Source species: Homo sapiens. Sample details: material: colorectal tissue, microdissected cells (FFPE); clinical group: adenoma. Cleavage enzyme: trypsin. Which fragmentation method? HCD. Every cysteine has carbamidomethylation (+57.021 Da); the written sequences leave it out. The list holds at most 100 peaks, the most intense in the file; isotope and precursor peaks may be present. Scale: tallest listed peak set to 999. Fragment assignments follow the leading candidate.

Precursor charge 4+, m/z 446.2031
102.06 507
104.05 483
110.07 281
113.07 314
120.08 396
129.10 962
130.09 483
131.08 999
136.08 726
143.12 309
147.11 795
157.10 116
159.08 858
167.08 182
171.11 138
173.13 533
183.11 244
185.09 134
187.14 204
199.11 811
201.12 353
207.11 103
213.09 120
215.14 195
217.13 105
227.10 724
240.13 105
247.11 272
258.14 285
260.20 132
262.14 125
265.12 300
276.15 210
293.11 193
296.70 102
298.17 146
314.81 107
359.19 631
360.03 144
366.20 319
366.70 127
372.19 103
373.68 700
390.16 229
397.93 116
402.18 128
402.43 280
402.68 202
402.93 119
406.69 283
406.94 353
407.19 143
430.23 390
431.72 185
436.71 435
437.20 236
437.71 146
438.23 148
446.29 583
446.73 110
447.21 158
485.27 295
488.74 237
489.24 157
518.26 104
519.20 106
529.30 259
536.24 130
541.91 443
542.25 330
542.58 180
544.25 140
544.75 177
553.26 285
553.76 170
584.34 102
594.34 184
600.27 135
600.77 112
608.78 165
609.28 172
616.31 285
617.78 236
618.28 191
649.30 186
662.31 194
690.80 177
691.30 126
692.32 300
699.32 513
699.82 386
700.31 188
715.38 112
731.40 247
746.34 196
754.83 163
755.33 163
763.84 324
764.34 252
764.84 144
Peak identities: y1 +K (147.11); y3 +YQ (438.23); y4 +R (594.34); y5 +H (731.40); y5++ (366.20); y6++ +M (431.72); y7++ +N (488.74); y8++ +E (553.26); y9++ +E (617.78); y10++ +Y (699.32); y11++ +E (763.84); y12+++ +P (541.91); y12++++ (406.69); b2 +AS (159.08); y1-H2O (129.10); y1-NH3 (130.09); y2-NH3 (258.14); y8-H2O++ (544.25); y8-NH3++ (544.75); y9-H2O++ (608.78); y9-NH3++ (609.28); y10-NH3++ (690.80); y11-H2O++ (754.83); a2 (131.08); int(PEY) (390.16); int(PEYE) (519.20); imm E (102.06); imm M (104.05); imm H (110.07); imm Y (136.08); y5++ iso1 (366.70); y12++++ iso1 (406.94); y12++++ iso2 (407.19); y7++ iso1 (489.24); y12+++ iso1 (542.25); y12+++ iso2 (542.58); y8++ iso1 (553.76); y9++ iso1 (618.28); y10-NH3++ iso1 (691.30); y10++ iso1 (699.82); y10++ iso2 (700.31); y11-H2O++ iso1 (755.33); y11++ iso1 (764.34); y11++ iso2 (764.84)
Best candidate: ASPEYEENMHRYQK
Assignment confidence: almost certain, 99%
Runners-up: none
Formula: C76H112N22O26S
Monoisotopic mass: 1780.7839 Da
Cleavages seen: 11 of 13
Protein: Endoplasmic reticulum resident protein 27 (ERP27, Q96DN0)
Location: 171-184
Protein's organism: Homo sapiens
Neutral mass: 1780.783 Da
Order not fixed by the main ion series: A1-S2, Y12-Q13